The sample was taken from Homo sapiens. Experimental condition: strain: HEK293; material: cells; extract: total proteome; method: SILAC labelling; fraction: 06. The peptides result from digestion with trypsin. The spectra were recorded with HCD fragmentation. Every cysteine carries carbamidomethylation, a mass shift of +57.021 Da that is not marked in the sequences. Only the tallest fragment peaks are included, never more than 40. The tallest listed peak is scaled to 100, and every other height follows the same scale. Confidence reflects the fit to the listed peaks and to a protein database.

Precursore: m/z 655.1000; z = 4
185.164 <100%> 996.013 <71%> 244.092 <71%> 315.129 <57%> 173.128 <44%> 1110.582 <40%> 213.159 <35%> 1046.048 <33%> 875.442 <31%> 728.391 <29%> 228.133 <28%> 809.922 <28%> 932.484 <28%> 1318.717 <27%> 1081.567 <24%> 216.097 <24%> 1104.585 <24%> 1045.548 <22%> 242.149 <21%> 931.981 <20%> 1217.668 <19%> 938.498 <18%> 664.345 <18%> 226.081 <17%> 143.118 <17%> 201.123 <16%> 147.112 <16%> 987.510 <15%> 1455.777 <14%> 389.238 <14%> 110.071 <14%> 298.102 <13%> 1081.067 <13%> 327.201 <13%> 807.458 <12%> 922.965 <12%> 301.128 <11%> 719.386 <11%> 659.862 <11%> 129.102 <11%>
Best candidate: VLNEAVGALMYHTITLTREDLEK at M+1
Est. probability: 90%
Intensity explained: 82%; Bonds covered: 14 of 22; Organism: Homo sapiens; Precursor neutral mass: 2616.371 Da (M+1 peak); Order not shown by the fragments: V1-L2, G7-A8, T15-D20, L21-E22
Ions assigned: 147.112 (y1), 389.238 (y3), 1104.585 (y9), 1217.668 (y10), 1318.717 (y11), 659.862 (y11++), 1455.777 (y12), 728.391 (y12++), 809.922 (y13++), 875.442 (y14++), 931.981 (y15++), 996.013 (y17++), 664.345 (y17+++), 1045.548 (y18++), 1081.067 (y19++), 213.159 (b2), 327.201 (b3), 129.102 (y1-H2O), 719.386 (y12-H2O++), 185.164 (a2), 216.097 (internal NE-CO), 226.081 (internal NE-H2O), 228.133 (internal LN), 242.149 (internal GAL), 244.092 (internal NE), 301.128 (internal YH), 315.129 (internal NEA), 110.071 (imm H), 932.484 (y15++ isotope), 1046.048 (y18++ isotope), 1081.567 (y19++ isotope)